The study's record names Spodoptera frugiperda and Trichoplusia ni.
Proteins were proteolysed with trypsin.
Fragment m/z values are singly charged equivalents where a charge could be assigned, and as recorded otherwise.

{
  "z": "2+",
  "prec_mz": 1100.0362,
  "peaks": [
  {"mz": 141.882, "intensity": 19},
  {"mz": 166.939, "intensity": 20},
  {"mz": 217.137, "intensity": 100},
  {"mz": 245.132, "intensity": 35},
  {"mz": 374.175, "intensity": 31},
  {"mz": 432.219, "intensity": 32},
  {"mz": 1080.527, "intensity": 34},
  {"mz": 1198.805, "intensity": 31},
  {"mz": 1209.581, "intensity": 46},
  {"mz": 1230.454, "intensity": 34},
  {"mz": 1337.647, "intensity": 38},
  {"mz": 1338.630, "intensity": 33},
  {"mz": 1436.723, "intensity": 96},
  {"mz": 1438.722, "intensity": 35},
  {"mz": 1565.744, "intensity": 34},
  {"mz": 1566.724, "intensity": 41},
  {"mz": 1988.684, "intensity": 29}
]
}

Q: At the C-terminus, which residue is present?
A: Arginine (R).

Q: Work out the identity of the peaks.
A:
y3 +EQR	432.219
y8	1080.527
y9 +E	1209.581
y10 +Q	1337.647
y11 +V	1436.723
y12 +E	1565.744
b2 +ML	245.132
b3 +E	374.175
a2	217.137

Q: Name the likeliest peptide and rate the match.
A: MLEFLEVQEEYIKDEQR - confident

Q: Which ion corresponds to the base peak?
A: At m/z 217.137 the ion is a2, which denotes the first 2 residues (ML), charge 1+, minus CO.

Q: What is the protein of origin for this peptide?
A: 26S proteasome regulatory subunit 6B (LOC118281902, A0A9R0DKM2, Spodoptera frugiperda), residues 47 to 63; the same sequence is also encoded elsewhere (other genes: 2).

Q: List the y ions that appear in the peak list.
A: y3, y8, y9, y10, y11 and y12.